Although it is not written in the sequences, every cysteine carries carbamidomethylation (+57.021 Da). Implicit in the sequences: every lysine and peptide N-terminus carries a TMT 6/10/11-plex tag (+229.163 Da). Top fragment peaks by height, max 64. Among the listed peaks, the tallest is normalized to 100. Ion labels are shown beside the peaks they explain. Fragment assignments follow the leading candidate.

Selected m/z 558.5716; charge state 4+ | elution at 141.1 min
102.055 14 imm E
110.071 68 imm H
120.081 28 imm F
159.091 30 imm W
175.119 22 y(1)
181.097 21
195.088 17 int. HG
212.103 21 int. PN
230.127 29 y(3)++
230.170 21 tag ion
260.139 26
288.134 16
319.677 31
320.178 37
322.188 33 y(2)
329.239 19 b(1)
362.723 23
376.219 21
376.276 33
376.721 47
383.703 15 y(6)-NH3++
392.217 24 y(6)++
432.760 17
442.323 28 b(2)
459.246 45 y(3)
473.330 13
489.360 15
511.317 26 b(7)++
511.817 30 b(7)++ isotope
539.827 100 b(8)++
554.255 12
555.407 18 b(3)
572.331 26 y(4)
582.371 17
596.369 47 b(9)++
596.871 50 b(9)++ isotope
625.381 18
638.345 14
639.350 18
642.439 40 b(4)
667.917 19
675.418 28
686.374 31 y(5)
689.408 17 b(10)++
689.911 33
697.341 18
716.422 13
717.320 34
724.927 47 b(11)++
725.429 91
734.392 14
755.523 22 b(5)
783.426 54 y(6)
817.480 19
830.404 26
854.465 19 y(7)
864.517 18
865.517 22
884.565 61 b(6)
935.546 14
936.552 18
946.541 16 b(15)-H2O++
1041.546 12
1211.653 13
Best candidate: VLLSLEHGLWAPNLHFR 0.99
Calculated monoisotopic mass: 2230.2578 Da | Bonds covered: 16 of 16 | Protein match: Fatty acid synthase (FASN, A0ABI7YDG3) | Protein positions: 497-513 | Order not shown by the fragments: none

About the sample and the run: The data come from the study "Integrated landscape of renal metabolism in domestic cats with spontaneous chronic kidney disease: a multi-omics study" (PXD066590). The sample was obtained from Felis catus. Protease for the digest: trypsin. Recorded on Orbitrap Fusion Lumos.